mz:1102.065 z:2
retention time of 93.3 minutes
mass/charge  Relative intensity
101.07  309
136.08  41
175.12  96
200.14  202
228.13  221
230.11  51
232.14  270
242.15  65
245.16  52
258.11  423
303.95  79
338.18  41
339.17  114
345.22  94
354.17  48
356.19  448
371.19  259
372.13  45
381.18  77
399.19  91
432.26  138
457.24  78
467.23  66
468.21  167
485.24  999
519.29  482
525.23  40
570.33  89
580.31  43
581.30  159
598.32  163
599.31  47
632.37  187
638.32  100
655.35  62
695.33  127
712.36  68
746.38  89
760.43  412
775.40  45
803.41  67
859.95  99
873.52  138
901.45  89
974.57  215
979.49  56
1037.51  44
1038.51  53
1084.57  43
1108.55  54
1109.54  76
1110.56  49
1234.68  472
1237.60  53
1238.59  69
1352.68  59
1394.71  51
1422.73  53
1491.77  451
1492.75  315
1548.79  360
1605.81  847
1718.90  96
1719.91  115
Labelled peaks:
101.07  immonium Q
136.08  immonium Y
175.12  y1+
200.14  a2+
228.13  b2+
230.11  int(QE-CO)
232.14  y2+
242.15  int(LQ)
258.11  int(QE)
338.18  b3-H2O+
339.17  b3-NH3+
345.22  y3+
356.19  b3+
371.19  int(LQE)
372.13  int(GGPC[Carbamidomethyl])
432.26  y4+
457.24  a4+
467.23  b4-H2O+
468.21  b4-NH3+
485.24  b4+
519.29  y5+
570.33  a5+
580.31  b5-H2O+
581.30  b5-NH3+
598.32  b5+
632.37  y6+
638.32  b6-NH3+
655.35  b6+
695.33  b7-NH3+
712.36  b7+
746.38  y13++
760.43  y7+
803.41  y15++
859.95  y16++
873.52  y8+
974.57  y9+
979.49  y18-H2O++
1234.68  y11+
1394.71  y12+
1491.77  y13+
1548.79  y14+
1605.81  y15+
1718.90  y16+
1719.91  y16+ isotope
Peptide matches:
- NLQEIGGPC[Carbamidomethyl]PYTIQISSLGR: confident
PTMs: carbamidomethylation on C9
Elemental formula: C95H155N27O31S
Calculated mass: 2202.1103 Da
Intensity explained: 86%
Backbone bonds with an ion: 17 of 19
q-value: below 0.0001
Species: Mus musculus
Order not shown by the fragments: N1-L2, P10-Y11

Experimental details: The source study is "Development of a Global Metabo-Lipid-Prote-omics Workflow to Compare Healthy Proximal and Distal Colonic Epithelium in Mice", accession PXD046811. Sample from Mus musculus. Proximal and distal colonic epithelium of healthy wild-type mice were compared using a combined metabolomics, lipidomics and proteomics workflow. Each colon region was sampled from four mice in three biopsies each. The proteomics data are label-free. Conditions of this sample: genotype: wild type; health: healthy. Digestion was done with trypsin. The instrument was Q Exactive HF-X, and the fragmentation method was HCD.